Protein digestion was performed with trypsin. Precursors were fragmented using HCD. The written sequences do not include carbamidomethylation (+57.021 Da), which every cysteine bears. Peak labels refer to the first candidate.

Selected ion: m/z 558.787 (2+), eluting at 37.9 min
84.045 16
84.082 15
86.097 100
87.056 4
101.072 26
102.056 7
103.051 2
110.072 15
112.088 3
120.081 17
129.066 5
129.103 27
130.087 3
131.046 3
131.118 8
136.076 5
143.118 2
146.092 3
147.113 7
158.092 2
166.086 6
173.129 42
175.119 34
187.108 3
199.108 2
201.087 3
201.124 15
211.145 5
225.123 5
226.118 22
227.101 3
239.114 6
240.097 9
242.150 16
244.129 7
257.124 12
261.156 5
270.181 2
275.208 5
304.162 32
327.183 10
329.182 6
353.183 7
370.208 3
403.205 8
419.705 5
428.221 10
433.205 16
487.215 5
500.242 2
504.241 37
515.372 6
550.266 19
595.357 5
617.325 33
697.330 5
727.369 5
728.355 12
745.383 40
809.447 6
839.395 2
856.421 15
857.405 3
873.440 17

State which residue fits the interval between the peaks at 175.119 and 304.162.
The gap comes to 129.043. The residue that fits is glutamate (E), residue mass 129.043.

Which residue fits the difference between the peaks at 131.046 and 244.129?
The gap is 113.083, which matches leucine or isoleucine (L/I), residue mass 113.084.

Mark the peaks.
mz,ion
84.045,imm(E-H2O)
86.097,imm(L/I)
101.072,imm(Q)
102.056,imm(E)
103.051,a1+
112.088,imm(R-NH3)
131.046,b1+
158.092,y1-NH3+
175.119,y1+
201.087,AE internal
226.118,b2-H2O+
242.150,LQ internal
244.129,b2+
257.124,QQ internal
304.162,y2+
370.208,LQQ internal
428.221,y7-H2O++
433.205,y3+
487.215,y4-NH3+
500.242,b4+
504.241,y4+
617.325,y5+
727.369,y6-H2O+
728.355,y6-NH3+
745.383,y6+
856.421,y7-NH3+
873.440,y7+

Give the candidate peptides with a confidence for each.
#1 [+43.0058]-SLQQLAEER, 0.99

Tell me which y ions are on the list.
y1, y2, y3, y4, y5, y6 and y7.